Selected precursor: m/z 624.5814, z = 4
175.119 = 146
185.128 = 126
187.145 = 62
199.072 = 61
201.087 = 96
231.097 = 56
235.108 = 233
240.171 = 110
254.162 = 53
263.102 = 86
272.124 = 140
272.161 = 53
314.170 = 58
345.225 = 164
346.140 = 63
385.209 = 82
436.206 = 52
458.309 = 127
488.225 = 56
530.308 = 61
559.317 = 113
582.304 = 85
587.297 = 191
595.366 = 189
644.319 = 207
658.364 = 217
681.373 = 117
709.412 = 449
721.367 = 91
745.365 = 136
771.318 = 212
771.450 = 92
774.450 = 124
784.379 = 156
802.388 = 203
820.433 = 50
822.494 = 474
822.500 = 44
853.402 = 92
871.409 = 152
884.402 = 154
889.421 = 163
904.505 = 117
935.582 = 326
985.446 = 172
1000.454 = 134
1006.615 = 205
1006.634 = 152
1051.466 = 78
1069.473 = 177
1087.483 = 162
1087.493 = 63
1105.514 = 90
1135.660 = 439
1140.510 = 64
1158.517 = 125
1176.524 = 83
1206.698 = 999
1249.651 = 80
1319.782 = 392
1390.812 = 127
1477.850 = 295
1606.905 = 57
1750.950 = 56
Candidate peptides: {"RPM[Oxidation]SVGTGSESAIAEALLNHLGLR": "99%"}
Molecular formula: C105H179N33O35S | Mass error: +0.1 ppm | Explained intensity: 70% | Neutral mass: 2494.296 Da | Order not fixed by the main ion series: R1-P2, M3-S4, G22-L23
Labelled peaks:
ion	m/z
y1	175.119
int(AI)	185.128
int(AE)	201.087
b2	254.162
int(AEA)	272.124
int(SAI)	272.161
int(IAE)	314.170
y3	345.225
int(AIAE)	385.209
b9-H2O++	436.206
y4	458.309
b4	488.225
b5	587.297
y5	595.366
b6	644.319
b7-CH4SO	681.373
y6	709.412
b7	745.365
b8-H2O	784.379
b8	802.388
y7	822.494
b9-H2O	871.409
b9	889.421
y8	935.582
b10-H2O	1000.454
y9	1006.615
b11-H2O	1087.483
y10	1135.660
b12-H2O	1158.517
b12	1176.524
y11	1206.698
y12	1319.782
y13	1390.812
y14	1477.850
y15	1606.905
y17	1750.950

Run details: Origin (species): Enterobacter cloacae. Digestion: trypsin. Instrument of acquisition: Q Exactive Plus. Note that fragments of known charge are reported as if singly charged.